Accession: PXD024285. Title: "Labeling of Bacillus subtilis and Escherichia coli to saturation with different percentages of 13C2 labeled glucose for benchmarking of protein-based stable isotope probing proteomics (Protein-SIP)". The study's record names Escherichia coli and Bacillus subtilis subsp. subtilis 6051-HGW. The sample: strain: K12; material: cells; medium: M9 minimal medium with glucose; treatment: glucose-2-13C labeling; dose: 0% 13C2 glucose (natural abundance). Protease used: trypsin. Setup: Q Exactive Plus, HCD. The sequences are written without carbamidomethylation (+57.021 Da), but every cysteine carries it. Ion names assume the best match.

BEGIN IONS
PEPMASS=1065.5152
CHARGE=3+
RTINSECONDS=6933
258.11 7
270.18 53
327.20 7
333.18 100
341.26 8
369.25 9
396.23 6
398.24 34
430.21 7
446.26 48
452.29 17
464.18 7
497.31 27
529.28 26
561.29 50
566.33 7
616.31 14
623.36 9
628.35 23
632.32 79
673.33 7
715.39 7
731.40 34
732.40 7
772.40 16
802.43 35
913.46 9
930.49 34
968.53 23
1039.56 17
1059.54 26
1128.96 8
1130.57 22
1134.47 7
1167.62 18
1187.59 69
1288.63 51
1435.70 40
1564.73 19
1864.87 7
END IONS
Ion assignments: y_3 +N[Deamidated]AK (333.18), y_4 +I (446.26), y_5 +D (561.29), y_6 +A (632.32), y_7 +V (731.40), y_8 +A (802.43), y_9 +Q (930.49), y_10 +E (1059.54), y_11 +A (1130.57), y_12 +G (1187.59), y_13 +T (1288.63), y_14 +F (1435.70), y_18 (1864.87), b_3 +VAV (270.18), b_4 +V (369.25), b_6 +GA (497.31), b_7 +M (628.35), b_8 +S (715.39), b_9 +G (772.40), b_11 +PV (968.53), b_12 +A (1039.56), b_13 +Q (1167.62), y_9-NH3 (913.46), a_4 (341.26), int QE (258.11), int AVVG (327.20), int PVAQ (396.23), int QYGD (464.18), int PVAQYG (616.31)
Proposed peptide: VAVVGAMSGPVAQYGDQEFTGAEQAVADIN[Deamidated]AK - 0.95
Monoisotopic mass: 3193.5238 Da | Explained intensity: 85% | Bond coverage: 22 of 31 | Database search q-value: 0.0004 | Residues whose order the peaks leave open: V1-V3, G5-A6, P10-V11, G15-E18, N30-K32